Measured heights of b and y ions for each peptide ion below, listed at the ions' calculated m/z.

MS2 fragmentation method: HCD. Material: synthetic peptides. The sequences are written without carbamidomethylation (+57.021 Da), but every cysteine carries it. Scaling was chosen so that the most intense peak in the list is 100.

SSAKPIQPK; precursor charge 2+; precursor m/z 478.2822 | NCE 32
[147.113,10%] = y1
[175.071,11%] = b2
[244.166,65%] = y2
[246.108,2%] = b3
[291.684,2%] = y5 2+
[355.732,8%] = y6 2+
[356.703,1%] = b7 2+
[372.224,7%] = y3
[374.203,4%] = b4
[391.250,4%] = y7 2+
[434.766,10%] = y8 2+
[471.256,2%] = b5
[485.308,3%] = y4
[582.361,100%] = y5
[584.340,8%] = b6
[710.456,13%] = y6
[712.399,15%] = b7
[781.493,13%] = y7
[868.525,1%] = y8

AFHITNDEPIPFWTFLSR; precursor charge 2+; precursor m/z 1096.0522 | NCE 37
[175.119,12%] = y1
[262.151,3%] = y2
[356.172,100%] = b3
[469.256,8%] = b4
[522.303,3%] = y4
[623.351,8%] = y5
[799.373,5%] = b7
[809.430,5%] = y6
[1053.552,21%] = y8
[1138.553,3%] = b10
[1263.688,27%] = y10
[1392.731,13%] = y11
[1507.758,6%] = y12
[1621.801,4%] = y13
[1722.849,11%] = y14

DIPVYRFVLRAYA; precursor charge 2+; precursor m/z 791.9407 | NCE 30
[229.118,2%] = b2
[253.118,3%] = y2
[326.171,2%] = b3
[480.257,2%] = y4
[593.341,2%] = y5
[630.367,7%] = b10 2+
[665.885,3%] = b11 2+
[677.885,15%] = y11 2+
[692.409,2%] = y6
[734.427,100%] = y12 2+
[747.417,3%] = b12 2+
[839.477,4%] = y7
[1103.625,1%] = b9

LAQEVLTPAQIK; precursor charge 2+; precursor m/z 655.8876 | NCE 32
[147.113,6%] = y1
[185.128,19%] = b2
[260.197,6%] = y2
[313.187,26%] = b3
[388.255,7%] = y3
[442.230,27%] = b4
[459.293,5%] = y4
[541.298,12%] = b5
[556.345,100%] = y5
[563.827,2%] = y10 2+
[654.382,2%] = b6
[657.393,59%] = y6
[755.430,1%] = b7
[770.477,64%] = y7
[869.545,34%] = y8
[998.588,27%] = y9
[1126.647,4%] = y10
[1197.684,3%] = y11

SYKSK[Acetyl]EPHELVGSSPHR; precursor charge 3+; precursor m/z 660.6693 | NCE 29
[175.119,29%] = y1
[409.231,13%] = y3
[496.263,8%] = y4
[500.248,12%] = b8 2+
[564.770,53%] = b9 2+
[608.315,55%] = y11 2+
[621.312,39%] = b10 2+
[636.335,11%] = b5
[640.316,89%] = y6
[670.846,14%] = b11 2+
[739.385,56%] = y7
[757.889,15%] = y13 2+
[765.378,32%] = b6
[801.405,100%] = y14 2+
[852.469,52%] = y8
[865.453,65%] = y15 2+
[981.511,18%] = y9

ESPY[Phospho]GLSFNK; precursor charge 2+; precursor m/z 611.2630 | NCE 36
[147.113,23%] = y1
[217.082,4%] = b2
[261.156,25%] = y2
[408.224,9%] = y3
[495.256,18%] = y4
[503.226,100%] = y8 2+
[546.742,3%] = y9 2+
[608.340,3%] = y5
[665.362,18%] = y6
[908.391,12%] = y7
[1005.444,12%] = y8